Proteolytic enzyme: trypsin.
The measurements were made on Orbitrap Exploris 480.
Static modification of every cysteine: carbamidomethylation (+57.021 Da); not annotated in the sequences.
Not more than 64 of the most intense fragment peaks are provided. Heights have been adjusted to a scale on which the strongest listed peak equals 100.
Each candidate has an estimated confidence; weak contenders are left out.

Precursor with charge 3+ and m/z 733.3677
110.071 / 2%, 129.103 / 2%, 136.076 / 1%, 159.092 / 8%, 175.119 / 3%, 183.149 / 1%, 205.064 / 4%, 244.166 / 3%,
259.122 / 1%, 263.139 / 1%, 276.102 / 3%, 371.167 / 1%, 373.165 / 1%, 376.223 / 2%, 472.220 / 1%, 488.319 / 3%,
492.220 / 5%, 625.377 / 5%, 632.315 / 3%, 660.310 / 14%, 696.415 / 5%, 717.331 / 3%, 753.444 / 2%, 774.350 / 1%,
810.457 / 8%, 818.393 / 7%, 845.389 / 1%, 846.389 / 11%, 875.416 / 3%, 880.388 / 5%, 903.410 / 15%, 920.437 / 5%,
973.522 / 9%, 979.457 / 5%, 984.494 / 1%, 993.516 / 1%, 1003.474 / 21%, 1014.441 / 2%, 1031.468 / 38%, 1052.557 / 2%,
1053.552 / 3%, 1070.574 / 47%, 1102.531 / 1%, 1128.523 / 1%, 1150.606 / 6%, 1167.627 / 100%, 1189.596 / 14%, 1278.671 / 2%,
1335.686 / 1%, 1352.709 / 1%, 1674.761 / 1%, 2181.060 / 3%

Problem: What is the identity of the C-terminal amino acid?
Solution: Arginine (R).

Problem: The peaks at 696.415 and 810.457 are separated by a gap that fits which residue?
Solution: Subtraction gives 114.042, which matches the residue mass of asparagine (N) (114.043).

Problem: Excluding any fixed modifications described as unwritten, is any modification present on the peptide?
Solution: No, there is none to report.

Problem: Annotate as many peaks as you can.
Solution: 175.119 [y1], 488.319 [y4], 625.377 [y5], 696.415 [y6], 810.457 [y7], 973.522 [y8], 1070.574 [y9], 1167.627 [y10], 1352.709 [y12], 492.220 [b4], 660.310 [b6], 846.389 [b7], 903.410 [b8], 1031.468 [b9], 1128.523 [b10], 1052.557 [y9-H2O], 1053.552 [y9-NH3], 1150.606 [y10-NH3], 1335.686 [y12-NH3], 1014.441 [b9-NH3], 632.315 [a6], 818.393 [a7], 875.416 [a8], 1003.474 [a9], 472.220 [int PPYN], 110.071 [imm H], 136.076 [imm Y], 159.092 [imm W]

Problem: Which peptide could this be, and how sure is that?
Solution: GYRDPAWGQPPYNAHTVLR
How sure: 99%

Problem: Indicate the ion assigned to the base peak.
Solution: The ion observed at m/z 1167.627 is y10. It represents the last 10 residues (PPYNAHTVLR), charge 1+.

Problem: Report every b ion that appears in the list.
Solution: b4, b6, b7, b8, b9 and b10.

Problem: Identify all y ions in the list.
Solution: y1, y4, y5, y6, y7, y8, y9, y10 and y12.